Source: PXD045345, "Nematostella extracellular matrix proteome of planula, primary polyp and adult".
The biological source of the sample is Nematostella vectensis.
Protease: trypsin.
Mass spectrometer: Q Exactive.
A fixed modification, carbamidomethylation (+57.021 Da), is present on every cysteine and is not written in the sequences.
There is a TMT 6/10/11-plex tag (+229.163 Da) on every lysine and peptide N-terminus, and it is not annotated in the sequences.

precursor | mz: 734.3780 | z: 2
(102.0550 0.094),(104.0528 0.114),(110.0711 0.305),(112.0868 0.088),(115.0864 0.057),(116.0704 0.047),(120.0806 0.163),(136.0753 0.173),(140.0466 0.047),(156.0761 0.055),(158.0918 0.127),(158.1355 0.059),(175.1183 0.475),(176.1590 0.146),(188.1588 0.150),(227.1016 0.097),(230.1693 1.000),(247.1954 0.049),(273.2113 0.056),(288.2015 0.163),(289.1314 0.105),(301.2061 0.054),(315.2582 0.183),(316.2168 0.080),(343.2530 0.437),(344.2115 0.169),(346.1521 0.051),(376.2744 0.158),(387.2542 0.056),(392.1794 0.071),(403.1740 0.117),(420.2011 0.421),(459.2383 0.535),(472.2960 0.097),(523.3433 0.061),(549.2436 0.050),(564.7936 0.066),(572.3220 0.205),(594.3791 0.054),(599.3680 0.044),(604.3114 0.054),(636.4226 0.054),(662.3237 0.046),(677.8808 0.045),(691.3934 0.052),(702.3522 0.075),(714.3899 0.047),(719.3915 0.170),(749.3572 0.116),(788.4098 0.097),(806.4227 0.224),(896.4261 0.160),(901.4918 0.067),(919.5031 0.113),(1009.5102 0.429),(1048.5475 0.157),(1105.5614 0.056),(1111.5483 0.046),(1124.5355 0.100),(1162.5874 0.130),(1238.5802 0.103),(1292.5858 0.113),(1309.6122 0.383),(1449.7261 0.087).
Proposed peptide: NDLFSLEGGMR
Match probability: 99%
Lower-ranked matches: none found
Mods: only the fixed ones
Formula: C60[13C]4H103N16[15N]O20S
Monoisotopic mass: 1466.7391 Da
Backbone bonds with an ion: 10 of 10
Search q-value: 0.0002
Protein: Uncharacterized protein (NEMVEDRAFT_v1g207973, A7S7G4)
Residues: 159-169
Species: Nematostella vectensis
Measured neutral mass: 1466.741 Da
Ions assigned:
(102.0550 0.094) E immonium,(104.0528 0.114) M immonium,(110.0711 0.305) ?,(112.0868 0.088) R-NH3 immonium,(115.0864 0.057) ?,(116.0704 0.047) ?,(120.0806 0.163) F immonium,(136.0753 0.173) ?,(140.0466 0.047) ?,(156.0761 0.055) ?,(158.0918 0.127) y1-NH3,(158.1355 0.059) ?,(175.1183 0.475) y1,(176.1590 0.146) ?,(188.1588 0.150) ?,(227.1016 0.097) ?,(230.1693 1.000) tag ion,(247.1954 0.049) ?,(273.2113 0.056) ?,(288.2015 0.163) ?,(289.1314 0.105) y2-NH3,(301.2061 0.054) ?,(315.2582 0.183) ?,(316.2168 0.080) a1,(343.2530 0.437) ?,(344.2115 0.169) b1,(346.1521 0.051) y3-NH3,(376.2744 0.158) ?,(387.2542 0.056) ?,(392.1794 0.071) ?,(403.1740 0.117) y4-NH3,(420.2011 0.421) y4,(459.2383 0.535) b2,(472.2960 0.097) ?,(523.3433 0.061) ?,(549.2436 0.050) y5,(564.7936 0.066) ?,(572.3220 0.205) b3,(594.3791 0.054) ?,(599.3680 0.044) ?,(604.3114 0.054) ?,(636.4226 0.054) ?,(662.3237 0.046) y6,(677.8808 0.045) ?,(691.3934 0.052) a4,(702.3522 0.075) ?,(714.3899 0.047) ?,(719.3915 0.170) b4,(749.3572 0.116) y7,(788.4098 0.097) b5-H2O,(806.4227 0.224) b5,(896.4261 0.160) y8,(901.4918 0.067) b6-H2O,(919.5031 0.113) b6,(1009.5102 0.429) y9,(1048.5475 0.157) b7,(1105.5614 0.056) b8,(1111.5483 0.046) ?,(1124.5355 0.100) y10,(1162.5874 0.130) b9,(1238.5802 0.103) ?,(1292.5858 0.113) ?,(1309.6122 0.383) ?,(1449.7261 0.087) ?.